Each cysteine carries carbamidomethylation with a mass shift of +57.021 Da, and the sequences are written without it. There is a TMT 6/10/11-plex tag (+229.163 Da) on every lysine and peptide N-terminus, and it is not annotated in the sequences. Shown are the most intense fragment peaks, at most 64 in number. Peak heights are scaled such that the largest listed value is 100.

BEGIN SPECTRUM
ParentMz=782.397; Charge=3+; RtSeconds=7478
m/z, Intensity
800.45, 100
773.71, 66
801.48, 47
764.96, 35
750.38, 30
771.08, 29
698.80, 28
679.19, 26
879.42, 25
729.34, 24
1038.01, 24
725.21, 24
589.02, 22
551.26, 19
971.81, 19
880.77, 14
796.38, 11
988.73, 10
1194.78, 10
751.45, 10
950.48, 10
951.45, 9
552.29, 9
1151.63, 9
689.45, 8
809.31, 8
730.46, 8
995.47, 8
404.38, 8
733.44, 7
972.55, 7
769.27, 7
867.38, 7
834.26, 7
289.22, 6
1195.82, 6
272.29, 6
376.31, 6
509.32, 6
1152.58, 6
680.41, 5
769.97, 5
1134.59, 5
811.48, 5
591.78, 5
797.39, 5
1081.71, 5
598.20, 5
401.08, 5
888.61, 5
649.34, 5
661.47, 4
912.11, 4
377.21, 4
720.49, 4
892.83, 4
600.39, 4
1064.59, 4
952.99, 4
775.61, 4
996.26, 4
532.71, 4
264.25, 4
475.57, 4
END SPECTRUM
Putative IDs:
1) AWIEAPPSINSAEAQFDNR	0.99
Chemical formula: C101[13C]4H158N27[15N]O33
Intensity explained: 64%
Bond coverage: 12 of 18
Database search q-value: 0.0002
Protein's organism: Paratrimastix pyriformis
Observed mass: 2344.169 Da
Stretches of unproven order: A1-I3, P6-S8, N10-S11, N18-R19
Annotation: 289.22 [y2], 551.26 [y4], 552.29 [y4 M+1], 589.02 [b9-H2O(2+)], 600.39 [b3], 679.19 [y5], 689.45 [b11-H2O(2+)], 698.80 [b11(2+)], 725.21 [y13(2+) or b12-H2O(2+)], 729.34 [b4], 730.46 [b4 M+1], 750.38 [y6], 751.45 [y6 M+1], 773.71 [y14(2+)], 800.45 [b5], 801.48 [b5 M+1], 809.31 [y15(2+)], 879.42 [y7], 950.48 [y8], 971.81 [b16(2+)], 1081.71 [b8], 1151.63 [y10], 1152.58 [y10 M+1], 1194.78 [b9], 1195.82 [b9 M+1]

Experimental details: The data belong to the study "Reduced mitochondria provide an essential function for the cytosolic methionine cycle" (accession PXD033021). Species sampled: Paratrimastix pyriformis. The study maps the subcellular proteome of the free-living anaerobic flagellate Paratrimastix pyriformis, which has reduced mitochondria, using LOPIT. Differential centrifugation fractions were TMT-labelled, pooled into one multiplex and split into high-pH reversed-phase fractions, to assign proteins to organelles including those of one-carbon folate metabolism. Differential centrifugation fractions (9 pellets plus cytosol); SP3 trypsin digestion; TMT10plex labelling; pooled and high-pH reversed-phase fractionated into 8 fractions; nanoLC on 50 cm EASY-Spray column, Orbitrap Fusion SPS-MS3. Conditions of this sample: material: cells; tmt channels: differential centrifugation subcellular fractions (LOPIT). The protease used was trypsin. The measurements used Orbitrap Fusion as the mass spectrometer and CID for fragmentation. The fragment scans are low resolution (about ±0.5 m/z).